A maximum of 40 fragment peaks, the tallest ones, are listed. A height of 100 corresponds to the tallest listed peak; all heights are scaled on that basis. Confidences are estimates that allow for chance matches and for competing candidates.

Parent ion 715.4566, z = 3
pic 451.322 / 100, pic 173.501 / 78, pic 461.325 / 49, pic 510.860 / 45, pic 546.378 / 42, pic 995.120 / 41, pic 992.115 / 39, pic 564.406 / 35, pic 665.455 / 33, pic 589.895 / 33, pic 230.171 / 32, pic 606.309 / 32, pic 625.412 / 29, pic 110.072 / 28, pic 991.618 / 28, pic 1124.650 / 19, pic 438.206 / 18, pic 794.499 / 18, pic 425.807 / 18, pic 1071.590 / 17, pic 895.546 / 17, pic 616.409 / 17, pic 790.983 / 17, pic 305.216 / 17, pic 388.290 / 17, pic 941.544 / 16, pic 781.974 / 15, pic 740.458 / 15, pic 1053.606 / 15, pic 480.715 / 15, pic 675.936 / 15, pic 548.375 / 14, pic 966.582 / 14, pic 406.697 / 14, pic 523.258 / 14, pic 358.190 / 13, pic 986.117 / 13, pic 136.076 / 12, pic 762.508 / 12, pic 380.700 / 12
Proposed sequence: [TMTpro]-K[TMTpro]LAVASATETLK[TMTpro]
Conf.: confident
Alternatives: none in contention
Chemical formula: C78[13C]21H173N17[15N]6O27
Intensity explained: 53%
Backbone bonds with an ion: 10 of 11
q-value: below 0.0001
From protein: DnaJ heat shock protein family (Hsp40) member C13 (Dnajc13, D4AFX7)
Residues the ladder does not order: K1-L2
Peak labels: tag ion = 305.216; b2++ = 425.807; y1 = 451.322; b3++ = 461.325; b4++ = 510.860; b5++ = 546.378; y2 = 564.406; b6++ = 589.895; b7-H2O++ = 616.409; b7++ = 625.412; y3 = 665.455; b8++ = 675.936; b9++ = 740.458; b10-H2O++ = 781.974; b10++ = 790.983; y4 = 794.499; y5 = 895.546; y6 = 966.582; y8 = 1124.650

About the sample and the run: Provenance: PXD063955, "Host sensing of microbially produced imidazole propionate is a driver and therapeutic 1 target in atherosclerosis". The analysed material came from Mus musculus. The protease used was trypsin. Recorded with HCD fragmentation (instrument: Orbitrap Fusion).